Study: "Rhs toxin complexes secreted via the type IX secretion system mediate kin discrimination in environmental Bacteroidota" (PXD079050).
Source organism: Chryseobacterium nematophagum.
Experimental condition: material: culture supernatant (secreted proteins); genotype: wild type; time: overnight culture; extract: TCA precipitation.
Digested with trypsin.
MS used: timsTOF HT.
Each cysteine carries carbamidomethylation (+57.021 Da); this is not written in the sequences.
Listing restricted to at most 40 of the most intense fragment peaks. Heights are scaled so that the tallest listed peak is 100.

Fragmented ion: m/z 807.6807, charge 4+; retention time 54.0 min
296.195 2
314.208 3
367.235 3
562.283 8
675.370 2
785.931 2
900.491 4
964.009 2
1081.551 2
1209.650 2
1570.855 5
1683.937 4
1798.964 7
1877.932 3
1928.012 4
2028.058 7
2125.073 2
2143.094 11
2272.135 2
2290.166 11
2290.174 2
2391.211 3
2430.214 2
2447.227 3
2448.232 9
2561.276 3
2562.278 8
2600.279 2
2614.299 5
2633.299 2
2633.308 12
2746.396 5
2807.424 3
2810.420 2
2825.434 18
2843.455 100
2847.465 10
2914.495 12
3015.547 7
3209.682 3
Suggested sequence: LVTAPLANGTFN(+0.98)TQDLTLFKDYKLPSSSGK (fair); alternatively LVTAPLANGTFNTQ(+0.98)DLTLFKDYKLPSSSGK (speculative); alternatively LVTAPLAN(+0.98)GTFNTQDLTLFKDYKLPSSSGK (speculative)
Too few site-determining ions to place the modification firmly.
Peak identities (best match): y6+ at 562.283, y7+ +L at 675.370, y10+ +DYK at 1081.551, y11+ +K at 1209.650, y14+ +TLF at 1570.855, y14++ at 785.931, y15+ +L at 1683.937, y16+ +D at 1798.964, y17++ +Q at 964.009, y18+ +T at 2028.058, y19+ +N(+0.98) at 2143.094, y20+ +F at 2290.166, y21+ +T at 2391.211, y22+ +G at 2448.232, y23+ +N at 2562.278, y24+ +A at 2633.308, y25+ +L at 2746.396, y26+ +P at 2843.455, y27+ +A at 2914.495, y28+ +T at 3015.547, b3+ +LVT at 314.208, y19-H2O+ at 2125.073, y20-H2O+ at 2272.135, y22-H2O+ at 2430.214, y26-H2O+ at 2825.434, b3-H2O+ at 296.195, b4-H2O+ at 367.235